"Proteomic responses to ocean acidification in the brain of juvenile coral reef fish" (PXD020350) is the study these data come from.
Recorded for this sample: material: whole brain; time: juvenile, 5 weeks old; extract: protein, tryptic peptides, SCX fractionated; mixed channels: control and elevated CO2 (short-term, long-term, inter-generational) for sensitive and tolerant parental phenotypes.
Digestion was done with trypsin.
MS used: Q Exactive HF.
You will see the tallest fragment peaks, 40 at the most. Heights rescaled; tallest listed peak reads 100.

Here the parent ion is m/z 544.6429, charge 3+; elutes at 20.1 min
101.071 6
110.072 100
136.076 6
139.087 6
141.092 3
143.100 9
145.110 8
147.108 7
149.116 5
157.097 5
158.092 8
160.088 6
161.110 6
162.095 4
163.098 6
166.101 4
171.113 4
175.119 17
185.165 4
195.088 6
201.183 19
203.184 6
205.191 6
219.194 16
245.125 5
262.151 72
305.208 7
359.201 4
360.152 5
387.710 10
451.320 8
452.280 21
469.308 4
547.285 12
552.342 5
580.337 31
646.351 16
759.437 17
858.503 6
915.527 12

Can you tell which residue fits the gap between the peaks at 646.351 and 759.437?
Difference 113.086, in line with leucine or isoleucine (L/I) (residue mass 113.084).

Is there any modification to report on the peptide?
Yes. The peptide carries the following: an iTRAQ 8-plex tag on the N-terminus.

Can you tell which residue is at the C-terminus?
Arginine, written R.

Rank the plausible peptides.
{"[iTRAQ8plex]-FQHGVIVAVDSR": "99%"}

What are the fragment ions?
{"175.12": "y1", "262.15": "y2", "547.29": "y5", "646.35": "y6", "759.44": "y7", "858.50": "y8", "915.53": "y9", "452.28": "b1", "580.34": "b2", "359.20": "b3^2", "387.71": "b4^2", "158.09": "y1-NH3", "245.13": "y2-NH3", "360.15": "y3-NH3", "552.34": "a2", "157.10": "int(GV)", "171.11": "int(VA)", "195.09": "int(HG)", "101.07": "imm. Q", "110.07": "imm. H"}

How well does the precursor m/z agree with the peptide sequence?
The theoretical m/z is 544.6439, which gives an error of -1.8 ppm.

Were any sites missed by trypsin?
Missed sites: 0.

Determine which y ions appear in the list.
y1, y2, y5, y6, y7, y8 and y9.